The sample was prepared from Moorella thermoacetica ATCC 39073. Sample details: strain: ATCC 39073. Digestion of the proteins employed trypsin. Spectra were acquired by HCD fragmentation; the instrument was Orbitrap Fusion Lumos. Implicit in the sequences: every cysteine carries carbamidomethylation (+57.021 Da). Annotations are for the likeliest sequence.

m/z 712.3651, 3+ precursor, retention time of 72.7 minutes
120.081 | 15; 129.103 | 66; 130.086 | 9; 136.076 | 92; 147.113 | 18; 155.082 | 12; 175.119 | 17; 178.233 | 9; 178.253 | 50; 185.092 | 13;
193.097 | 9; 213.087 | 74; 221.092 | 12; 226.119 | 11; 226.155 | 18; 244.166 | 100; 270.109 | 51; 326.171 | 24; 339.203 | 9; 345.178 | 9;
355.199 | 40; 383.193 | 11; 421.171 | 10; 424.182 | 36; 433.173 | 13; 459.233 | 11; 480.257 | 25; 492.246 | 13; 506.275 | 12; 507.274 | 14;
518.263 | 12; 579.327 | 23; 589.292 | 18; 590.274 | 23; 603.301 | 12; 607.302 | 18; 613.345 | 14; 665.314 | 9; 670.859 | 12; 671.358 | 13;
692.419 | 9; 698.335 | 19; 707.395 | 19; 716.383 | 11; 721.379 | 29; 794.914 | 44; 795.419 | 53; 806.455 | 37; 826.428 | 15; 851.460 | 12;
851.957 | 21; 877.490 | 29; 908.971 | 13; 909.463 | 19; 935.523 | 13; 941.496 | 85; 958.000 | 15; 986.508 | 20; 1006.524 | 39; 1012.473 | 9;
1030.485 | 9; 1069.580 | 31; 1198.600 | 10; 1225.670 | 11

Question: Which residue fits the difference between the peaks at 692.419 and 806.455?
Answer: The residue mass of asparagine (N) is 114.043, which matches the gap of 114.036.

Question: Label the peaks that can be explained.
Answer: 175.119: y1+, 480.257: y4+, 579.327: y5+, 692.419: y6+, 806.455: y7+, 877.490: y8+, 1006.524: y9+, 226.119: b2+, 607.302: b5+, 1030.485: b9+, 665.314: b12++, 459.233: b4-NH3+, 589.292: b5-H2O+, 590.274: b5-NH3+, 1012.473: b9-H2O+, 424.182: internal-PPND, 136.076: imm Y

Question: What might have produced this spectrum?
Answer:
* QPHLMPPNDVEANLVYAAR (prob. 99%)
Likely co-fragmented peptide: YGPDIFTDGVKPQLTEEPK (3+), giving 147.113: y1+, 221.092: b2+, 244.166: y2+, 433.173: b4+, 603.301: y5+, 716.383: y6+, 941.496: y8+